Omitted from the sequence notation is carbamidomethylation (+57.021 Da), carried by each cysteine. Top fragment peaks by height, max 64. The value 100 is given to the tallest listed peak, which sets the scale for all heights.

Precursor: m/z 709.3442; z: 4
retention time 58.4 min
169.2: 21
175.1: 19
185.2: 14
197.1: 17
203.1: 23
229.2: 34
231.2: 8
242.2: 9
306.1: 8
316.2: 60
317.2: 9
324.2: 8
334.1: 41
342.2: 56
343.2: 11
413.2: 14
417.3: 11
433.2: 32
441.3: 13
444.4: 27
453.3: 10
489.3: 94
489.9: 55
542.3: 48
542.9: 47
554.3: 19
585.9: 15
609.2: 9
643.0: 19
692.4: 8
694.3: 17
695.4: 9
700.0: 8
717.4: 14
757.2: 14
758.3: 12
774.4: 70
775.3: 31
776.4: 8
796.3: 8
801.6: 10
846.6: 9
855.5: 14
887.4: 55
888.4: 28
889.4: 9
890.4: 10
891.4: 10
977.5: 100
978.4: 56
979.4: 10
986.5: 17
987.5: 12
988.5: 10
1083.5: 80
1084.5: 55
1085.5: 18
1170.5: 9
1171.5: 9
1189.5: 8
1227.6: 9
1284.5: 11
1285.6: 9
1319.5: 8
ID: DSMVIQWHEPVNNGGSPVIGYHLER
Assignment confidence: 99%
Explained intensity: 50% | Bonds covered: 16 of 24 | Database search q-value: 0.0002 | Protein: Titin (TTN, Q8WZ42) | Position in protein: 24364-24388 | Taxon: Homo sapiens | Residues whose order the peaks leave open: D1-S2, I5-V11, L23-E24
Fragment ions:
- 175.1: y1 +R
- 417.3: y3 +LE
- 554.3: y4 +H
- 717.4: y5 +Y
- 774.4: y6 +G
- 887.4: y7 +I
- 444.4: y7^2
- 986.5: y8 +V
- 1083.5: y9 +P
- 542.3: y9^2
- 1170.5: y10 +S
- 585.9: y10^2
- 1227.6: y11 +G
- 1284.5: y12 +G
- 643.0: y12^2
- 700.0: y13^2 +N
- 757.2: y14^2 +N
- 801.6: y21^3
- 203.1: b2 +DS
- 334.1: b3 +M
- 433.2: b4 +V
- 316.2: b3-H2O
- 306.1: a3
- 775.3: y6 isotope
- 888.4: y7 isotope
- 987.5: y8 isotope
- 1084.5: y9 isotope
- 1285.6: y12 isotope

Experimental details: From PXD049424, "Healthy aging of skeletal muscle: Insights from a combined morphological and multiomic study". The sample was taken from Homo sapiens. Sample conditions: material: skeletal muscle biopsy; clinical group: healthy (no neuromuscular disorder); extract: whole tissue protein lysate, tryptic digest. The protein sample was treated with trypsin for digestion. Fragmentation: HCD; instrument: Orbitrap Fusion Lumos. MS2 resolution: low (0.5 m/z tolerance).